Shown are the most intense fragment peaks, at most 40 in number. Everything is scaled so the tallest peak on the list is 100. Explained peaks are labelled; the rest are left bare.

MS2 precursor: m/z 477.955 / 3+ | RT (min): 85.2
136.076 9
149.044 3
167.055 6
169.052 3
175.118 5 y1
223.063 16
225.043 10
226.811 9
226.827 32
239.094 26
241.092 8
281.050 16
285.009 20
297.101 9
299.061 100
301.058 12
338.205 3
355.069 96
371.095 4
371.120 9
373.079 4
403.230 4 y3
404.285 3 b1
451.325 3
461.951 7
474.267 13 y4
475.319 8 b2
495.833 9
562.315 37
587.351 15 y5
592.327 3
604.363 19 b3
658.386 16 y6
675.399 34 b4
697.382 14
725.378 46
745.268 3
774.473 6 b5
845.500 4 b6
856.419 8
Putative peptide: (tmtpro)-VAEAVALALDR (0.99)
Chemical formula: C57[13C]7H111N15[15N]2O19; Monoisotopic mass: 1430.8418 Da; Share of listed intensity explained: 20%; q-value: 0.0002; From protein: histidine kinase (Bd3428, Q6MHV6); Species: Bdellovibrio bacteriovorus; Order not fixed by the main ion series: L9-D10

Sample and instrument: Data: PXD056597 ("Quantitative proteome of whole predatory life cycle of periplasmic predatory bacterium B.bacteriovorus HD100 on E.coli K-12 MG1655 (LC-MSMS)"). Source organism: Bdellovibrio bacteriovorus HD100. The sample: strain: HD100 and K-12 MG1655; material: cell pellet; genotype: wild type; medium: Ca/HEPES buffer. Enzyme: trypsin. The measurements were made on Orbitrap Fusion Lumos.